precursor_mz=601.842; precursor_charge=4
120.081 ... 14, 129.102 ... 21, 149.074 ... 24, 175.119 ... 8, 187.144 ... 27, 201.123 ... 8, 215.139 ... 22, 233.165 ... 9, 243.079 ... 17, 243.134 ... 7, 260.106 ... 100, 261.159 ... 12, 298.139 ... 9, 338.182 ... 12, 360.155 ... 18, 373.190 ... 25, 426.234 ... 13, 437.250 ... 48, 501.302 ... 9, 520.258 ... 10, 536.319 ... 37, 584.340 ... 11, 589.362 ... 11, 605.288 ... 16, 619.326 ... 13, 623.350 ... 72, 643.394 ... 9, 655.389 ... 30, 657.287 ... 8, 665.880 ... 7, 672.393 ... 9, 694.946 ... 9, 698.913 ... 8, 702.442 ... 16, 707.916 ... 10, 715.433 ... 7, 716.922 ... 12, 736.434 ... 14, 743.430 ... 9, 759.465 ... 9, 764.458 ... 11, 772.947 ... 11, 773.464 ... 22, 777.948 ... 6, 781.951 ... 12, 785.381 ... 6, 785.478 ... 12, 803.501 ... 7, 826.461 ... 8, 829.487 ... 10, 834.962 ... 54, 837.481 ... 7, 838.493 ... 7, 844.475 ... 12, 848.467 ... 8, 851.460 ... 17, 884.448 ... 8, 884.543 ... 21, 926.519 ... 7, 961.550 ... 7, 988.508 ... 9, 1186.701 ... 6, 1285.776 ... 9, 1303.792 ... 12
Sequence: KIDLTTIVKPEAPFDLSVVYR (0.99)
Modified residues: none | Explained intensity: 39% | Bonds covered: 11 of 20 | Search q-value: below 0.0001 | Protein: Interleukin-7 receptor subunit alpha (IL7R, P16871) | Location: 120-140 | Taxon: Homo sapiens | Measured neutral mass: 2403.339 Da
Ions assigned:
* 120.081 = F immonium
* 175.119 = y1
* 298.139 = internal-PEA
* 338.182 = y2
* 360.155 = internal-PFD
* 426.234 = y7^2
* 437.250 = y3
* 536.319 = y4
* 623.350 = y5
* 655.389 = b12^2
* 657.287 = internal-PEAPFD
* 672.393 = b6
* 736.434 = y6
* 785.478 = b7
* 834.962 = b15^2
* 851.460 = y7
* 884.543 = b8

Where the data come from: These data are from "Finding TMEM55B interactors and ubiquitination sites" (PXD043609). The biological material was derived from Homo sapiens. Experimental condition: strain: U2OS; material: cells; genotype: overexpression of TMEM55B-GFP; extract: GFP immunoprecipitation, gel bands. Cleaved with trypsin. The instrument in this experiment was Orbitrap Fusion Lumos; ions were fragmented by HCD.